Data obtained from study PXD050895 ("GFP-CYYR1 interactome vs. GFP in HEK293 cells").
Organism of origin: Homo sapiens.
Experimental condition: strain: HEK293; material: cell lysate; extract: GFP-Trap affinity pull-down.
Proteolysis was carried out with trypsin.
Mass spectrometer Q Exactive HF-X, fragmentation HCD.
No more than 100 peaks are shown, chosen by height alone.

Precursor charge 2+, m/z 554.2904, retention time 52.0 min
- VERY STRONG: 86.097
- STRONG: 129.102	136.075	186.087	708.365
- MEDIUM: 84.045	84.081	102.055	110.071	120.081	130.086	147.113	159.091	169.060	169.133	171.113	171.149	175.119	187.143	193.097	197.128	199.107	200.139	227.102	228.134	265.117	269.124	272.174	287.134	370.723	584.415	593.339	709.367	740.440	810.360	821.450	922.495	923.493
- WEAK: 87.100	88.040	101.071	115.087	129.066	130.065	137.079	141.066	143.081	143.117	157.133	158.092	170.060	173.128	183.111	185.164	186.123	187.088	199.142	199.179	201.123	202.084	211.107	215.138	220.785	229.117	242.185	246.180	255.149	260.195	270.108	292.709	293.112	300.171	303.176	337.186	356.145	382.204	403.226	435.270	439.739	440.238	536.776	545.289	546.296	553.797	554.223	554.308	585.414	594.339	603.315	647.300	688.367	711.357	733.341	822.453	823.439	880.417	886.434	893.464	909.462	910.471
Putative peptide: GQTLDGTFLR [0.99]
Molecular formula: C48H78N14O16
Monoisotopic mass: 1106.5720 Da
Share of listed intensity explained: 38%
Backbone bonds with an ion: 6 of 9
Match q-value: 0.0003
Protein match: Uncharacterized protein C15orf39 (C15orf39, Q6ZRI6)
Taxon: Homo sapiens
Measured neutral mass: 1106.566 Da
Order not fixed by the main ion series: G1-Q2, G6-T7, F8-L9
Peak annotations: y1 (175.119) | y3 (435.270) | y5 (593.339) | y6 (708.365) | y7 (821.450) | y8 (922.495) | b2 (186.087) | b3 (287.134) | b2-NH3 (169.060) | b3-H2O (269.124) | b3-NH3 (270.108) | b4-H2O (382.204) | a2 (158.092) | prec-H2O(2+) (545.289) | imm. Q-NH3 (84.045) | imm. L/I (86.097) | imm. D (88.040) | imm. Q (101.071) | imm. F (120.081) | imm. L/I M+1 (87.100) | b2 M+1 (187.088) | y5 M+1 (594.339) | y6 M+1 (709.367) | y7 M+1 (822.453) | y8 M+1 (923.493)